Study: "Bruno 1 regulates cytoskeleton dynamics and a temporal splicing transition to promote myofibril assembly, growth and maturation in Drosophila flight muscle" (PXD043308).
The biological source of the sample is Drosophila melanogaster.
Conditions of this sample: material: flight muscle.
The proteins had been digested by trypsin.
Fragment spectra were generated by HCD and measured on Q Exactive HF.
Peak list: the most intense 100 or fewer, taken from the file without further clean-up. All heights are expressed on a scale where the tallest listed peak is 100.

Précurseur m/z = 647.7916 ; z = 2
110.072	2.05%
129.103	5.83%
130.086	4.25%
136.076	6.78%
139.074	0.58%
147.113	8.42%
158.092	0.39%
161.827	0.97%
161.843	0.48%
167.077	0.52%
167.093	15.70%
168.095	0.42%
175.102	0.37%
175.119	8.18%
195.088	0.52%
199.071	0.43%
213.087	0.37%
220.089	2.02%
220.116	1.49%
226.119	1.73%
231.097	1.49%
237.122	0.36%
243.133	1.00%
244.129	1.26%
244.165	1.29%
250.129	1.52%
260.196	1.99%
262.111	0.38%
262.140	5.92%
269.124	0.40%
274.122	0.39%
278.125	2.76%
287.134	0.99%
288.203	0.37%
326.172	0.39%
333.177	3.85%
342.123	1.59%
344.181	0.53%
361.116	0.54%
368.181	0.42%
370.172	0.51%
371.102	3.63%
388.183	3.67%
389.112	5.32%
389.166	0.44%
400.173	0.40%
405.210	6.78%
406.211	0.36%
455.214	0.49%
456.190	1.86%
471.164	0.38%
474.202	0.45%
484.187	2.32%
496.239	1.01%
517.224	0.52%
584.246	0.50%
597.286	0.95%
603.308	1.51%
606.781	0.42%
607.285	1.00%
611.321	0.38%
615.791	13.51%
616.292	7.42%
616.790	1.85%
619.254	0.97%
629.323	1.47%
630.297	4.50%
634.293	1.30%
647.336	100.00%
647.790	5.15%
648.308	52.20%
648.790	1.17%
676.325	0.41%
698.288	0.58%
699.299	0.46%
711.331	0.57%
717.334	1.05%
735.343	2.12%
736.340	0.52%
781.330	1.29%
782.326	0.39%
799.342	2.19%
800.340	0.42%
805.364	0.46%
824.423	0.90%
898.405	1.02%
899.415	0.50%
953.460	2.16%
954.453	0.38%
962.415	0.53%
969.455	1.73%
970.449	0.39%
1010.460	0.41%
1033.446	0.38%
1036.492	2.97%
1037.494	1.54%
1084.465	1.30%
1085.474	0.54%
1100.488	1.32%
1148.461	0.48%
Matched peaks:
m/z 110.072: imm. H
m/z 129.103: y_1-18
m/z 130.086: y_1-17
m/z 136.076: imm. Y
m/z 147.113: y_1
m/z 167.093: a_1
m/z 168.095: a_1 M+1
m/z 244.129: y_2-18
m/z 262.140: y_2
m/z 278.125: b_2-64
m/z 333.177: y_3
m/z 342.123: b_2
m/z 400.173: b_6^2
m/z 471.164: b_3
m/z 496.239: y_4
m/z 517.224: b_8^2
m/z 584.246: b_4
m/z 597.286: y_5
m/z 615.791: precursor-64^2
m/z 616.292: precursor-64^2 M+1
m/z 616.790: precursor-64^2 M+2
m/z 634.293: b_5-64
m/z 647.790: precursor^2
m/z 698.288: b_5
m/z 711.331: y_6
m/z 735.343: b_6-64
m/z 736.340: b_6-64 M+1
m/z 781.330: b_6-18
m/z 782.326: b_6-18 M+1
m/z 799.342: b_6
m/z 800.340: b_6 M+1
m/z 824.423: y_7
m/z 898.405: b_7-64
m/z 899.415: b_7-64 M+1
m/z 953.460: y_8
m/z 962.415: b_7
m/z 1033.446: b_8
m/z 1036.492: y_9-64
m/z 1037.494: y_9-64 M+1
m/z 1084.465: b_9-64
m/z 1085.474: b_9-64 M+1
m/z 1100.488: y_9
m/z 1148.461: b_9
Putative IDs: {"H(cam)M(ox)ELNTYADK": "low", "(cam)-HM(ox)ELNTYADK": "very low"}
The doubt is over which residue is modified.
Source protein: Probable isocitrate dehydrogenase [NAD] subunit alpha, mitochondrial (Idh3a, Q9VWH4)
Position in protein: 332-341
Neutral mass: 1293.569 Da